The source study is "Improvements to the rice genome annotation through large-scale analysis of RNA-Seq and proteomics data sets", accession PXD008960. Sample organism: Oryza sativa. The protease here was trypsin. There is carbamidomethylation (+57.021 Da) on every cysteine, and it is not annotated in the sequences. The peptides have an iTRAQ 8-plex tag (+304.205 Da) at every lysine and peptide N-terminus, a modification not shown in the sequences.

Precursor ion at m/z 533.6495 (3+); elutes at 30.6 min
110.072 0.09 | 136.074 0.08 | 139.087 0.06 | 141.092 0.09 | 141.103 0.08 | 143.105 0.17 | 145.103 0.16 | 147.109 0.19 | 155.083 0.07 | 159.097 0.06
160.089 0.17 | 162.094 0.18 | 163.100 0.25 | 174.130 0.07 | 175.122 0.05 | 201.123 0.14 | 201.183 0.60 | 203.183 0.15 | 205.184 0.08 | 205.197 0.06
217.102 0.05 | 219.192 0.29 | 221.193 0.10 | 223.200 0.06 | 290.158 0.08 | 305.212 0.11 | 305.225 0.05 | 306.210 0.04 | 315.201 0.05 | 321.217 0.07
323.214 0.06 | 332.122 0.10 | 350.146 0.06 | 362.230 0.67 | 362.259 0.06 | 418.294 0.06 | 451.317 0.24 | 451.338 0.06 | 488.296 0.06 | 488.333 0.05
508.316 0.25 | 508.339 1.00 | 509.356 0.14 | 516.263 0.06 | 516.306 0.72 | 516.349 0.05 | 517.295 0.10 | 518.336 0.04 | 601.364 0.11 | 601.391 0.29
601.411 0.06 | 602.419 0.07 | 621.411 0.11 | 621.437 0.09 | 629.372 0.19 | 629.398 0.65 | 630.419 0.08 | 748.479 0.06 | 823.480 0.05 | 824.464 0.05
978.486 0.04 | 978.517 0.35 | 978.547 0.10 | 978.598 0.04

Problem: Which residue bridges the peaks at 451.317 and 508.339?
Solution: It works out to 57.022, which fits glycine (G) (residue mass 57.021).

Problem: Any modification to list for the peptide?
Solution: Negative.

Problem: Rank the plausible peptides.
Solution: GPGLFSDIGK [99%]

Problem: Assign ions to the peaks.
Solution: 508.339 y2 | 516.306 b3 | 362.230 b1 | 978.517 b7 | 451.317 y1 | 305.212 whole tag | 823.480 y5

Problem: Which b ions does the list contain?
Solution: b1, b3 and b7.

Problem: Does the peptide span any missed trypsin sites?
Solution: None.

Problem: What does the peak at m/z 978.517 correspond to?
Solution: The annotation at m/z 978.517 is b7, which stands for the first 7 residues (GPGLFSD), charge 1+.